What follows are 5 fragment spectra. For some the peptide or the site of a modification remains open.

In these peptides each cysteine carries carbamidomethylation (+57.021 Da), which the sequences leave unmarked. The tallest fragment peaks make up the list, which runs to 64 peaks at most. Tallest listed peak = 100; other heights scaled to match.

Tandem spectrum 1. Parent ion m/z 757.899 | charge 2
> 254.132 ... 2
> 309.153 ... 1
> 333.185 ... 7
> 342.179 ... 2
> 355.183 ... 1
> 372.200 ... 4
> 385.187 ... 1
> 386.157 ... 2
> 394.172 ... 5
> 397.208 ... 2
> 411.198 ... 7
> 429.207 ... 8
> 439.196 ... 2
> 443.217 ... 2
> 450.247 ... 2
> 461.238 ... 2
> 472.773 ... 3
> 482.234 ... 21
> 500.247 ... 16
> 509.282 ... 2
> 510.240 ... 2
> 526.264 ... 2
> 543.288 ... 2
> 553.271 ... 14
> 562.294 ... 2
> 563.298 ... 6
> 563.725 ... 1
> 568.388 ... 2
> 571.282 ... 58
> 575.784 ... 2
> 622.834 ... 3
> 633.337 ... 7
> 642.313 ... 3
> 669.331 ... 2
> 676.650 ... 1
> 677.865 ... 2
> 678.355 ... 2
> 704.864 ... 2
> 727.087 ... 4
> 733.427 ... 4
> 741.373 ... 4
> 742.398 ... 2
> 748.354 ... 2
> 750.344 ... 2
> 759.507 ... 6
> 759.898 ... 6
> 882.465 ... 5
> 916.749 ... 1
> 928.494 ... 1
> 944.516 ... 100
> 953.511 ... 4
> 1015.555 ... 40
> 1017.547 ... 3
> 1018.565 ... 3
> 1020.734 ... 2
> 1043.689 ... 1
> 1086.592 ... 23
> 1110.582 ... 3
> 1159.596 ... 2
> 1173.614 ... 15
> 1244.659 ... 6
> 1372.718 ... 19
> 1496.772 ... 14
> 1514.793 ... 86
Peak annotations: y3 333.185, b4 342.179, b5-H2O 411.198, b5 429.207, b6-H2O 482.234, b6 500.247, a7 543.288, b7-H2O 553.271, y6 562.294, b7 571.282, y13²⁺ 622.834, y7 633.337, y14-H2O²⁺ 677.865, y14-NH3²⁺ 678.355, b9 882.465, y9 944.516, b10 953.511, y10 1015.555, y11 1086.592, y12 1173.614, y13 1244.659, y14 1372.718, p 1514.793
Rank 1: AAQASAAPK[hydroxyisobutyryl]AGTATGR
Estimated probability: 0.90
Alternatives: -
PTMs: hydroxyisobutyrylation on K9; Protein match: ATP synthase F(1) complex catalytic subunit beta, mitochondrial (Atp5f1b, P56480); Residues: 47-62; Taxon: Mus musculus

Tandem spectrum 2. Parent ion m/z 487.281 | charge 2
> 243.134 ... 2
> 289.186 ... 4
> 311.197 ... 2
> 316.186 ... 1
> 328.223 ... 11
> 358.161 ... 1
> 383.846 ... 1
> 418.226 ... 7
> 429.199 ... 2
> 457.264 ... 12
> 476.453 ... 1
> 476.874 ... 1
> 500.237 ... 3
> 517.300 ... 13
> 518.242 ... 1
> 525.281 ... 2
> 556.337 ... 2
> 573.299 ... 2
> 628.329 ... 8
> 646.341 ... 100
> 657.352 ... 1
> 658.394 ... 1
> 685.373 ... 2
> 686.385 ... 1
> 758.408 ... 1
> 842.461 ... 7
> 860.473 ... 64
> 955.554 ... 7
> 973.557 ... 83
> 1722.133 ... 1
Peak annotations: y3 289.186, b2-NH3 311.197, b2 328.223, int EVE 358.161, y4 418.226, int EVEA 429.199, b3 457.264, y5 517.300, b4 556.337, y6-H2O 628.329, y6 646.341, b5 685.373, y7-H2O 842.461, y7 860.473, p 973.557
Rank 1: LK[hydroxyisobutyryl]EVEAAK
Estimated probability: 0.90
Alternatives: -
PTMs: hydroxyisobutyrylation on K2; Protein match: Protein kinase C and casein kinase substrate in neurons protein 2 (Pacsin2, Q9WVE8); Residues: 149-156; Taxon: Mus musculus

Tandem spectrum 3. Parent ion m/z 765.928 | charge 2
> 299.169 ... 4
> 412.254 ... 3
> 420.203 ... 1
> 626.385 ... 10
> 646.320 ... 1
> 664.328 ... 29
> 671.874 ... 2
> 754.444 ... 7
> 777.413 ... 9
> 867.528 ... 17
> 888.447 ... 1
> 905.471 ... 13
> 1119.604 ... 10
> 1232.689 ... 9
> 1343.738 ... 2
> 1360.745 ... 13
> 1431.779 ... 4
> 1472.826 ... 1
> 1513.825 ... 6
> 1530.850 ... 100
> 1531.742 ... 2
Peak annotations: b3 299.169, b4 412.254, b5 626.385, y6-H2O 646.320, y6 664.328, y11-H2O²⁺ 671.874, b6 754.444, y7 777.413, b7 867.528, y8-NH3 888.447, y8 905.471, y9 1119.604, y10 1232.689, y11 1360.745, y12 1431.779, p 1530.850
Rank 1: VAQIK[hydroxyisobutyryl]QIPFDASK
Estimated probability: 0.90
Alternatives: -
PTMs: hydroxyisobutyrylation on K5; Protein match: Scinderin (Scin, Q60604); Residues: 365-377; Taxon: Mus musculus

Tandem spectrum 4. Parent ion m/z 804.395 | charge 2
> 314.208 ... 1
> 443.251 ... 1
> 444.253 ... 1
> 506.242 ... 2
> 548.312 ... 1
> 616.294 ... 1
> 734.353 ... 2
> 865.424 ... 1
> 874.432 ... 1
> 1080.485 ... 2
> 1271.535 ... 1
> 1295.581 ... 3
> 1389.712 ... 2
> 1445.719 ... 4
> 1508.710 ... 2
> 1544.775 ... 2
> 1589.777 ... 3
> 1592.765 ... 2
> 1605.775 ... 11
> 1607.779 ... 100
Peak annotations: b2 314.208, b3 443.251, y4 506.242, y6 734.353, b7 874.432, y12 1508.710, p 1607.779
Rank 1: VK[hydroxyisobutyryl]EGM[Oxidation]NIVEAMER
Estimated probability: 0.40
Alternatives: -

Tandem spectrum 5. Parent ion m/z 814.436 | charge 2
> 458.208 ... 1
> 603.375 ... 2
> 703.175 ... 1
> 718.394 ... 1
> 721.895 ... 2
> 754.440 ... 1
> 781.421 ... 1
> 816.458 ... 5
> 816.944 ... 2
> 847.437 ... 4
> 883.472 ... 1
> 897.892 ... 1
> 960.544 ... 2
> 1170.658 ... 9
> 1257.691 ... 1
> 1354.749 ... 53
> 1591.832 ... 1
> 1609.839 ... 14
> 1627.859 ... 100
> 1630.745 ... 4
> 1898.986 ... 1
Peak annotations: b4 458.208, y4 603.375, y5 718.394, b7 781.421, y6 847.437, y9 1170.658, y10 1257.691, y11 1354.749, p 1627.859
Rank 1: WSPSPLIEDLK[hydroxyisobutyryl]EK
Estimated probability: 0.80
Alternatives: WSPSPLIEDLKEK[hydroxyisobutyryl] (prob. 0.05)

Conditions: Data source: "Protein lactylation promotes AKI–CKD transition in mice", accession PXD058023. Species: Mus musculus. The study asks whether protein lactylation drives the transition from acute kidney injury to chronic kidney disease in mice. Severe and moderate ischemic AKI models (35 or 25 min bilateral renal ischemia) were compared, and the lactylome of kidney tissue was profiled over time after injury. Digestion was done with trypsin. Measured on timsTOF Pro. Fragment peaks have been charge-reduced to 1+ wherever their charge could be determined.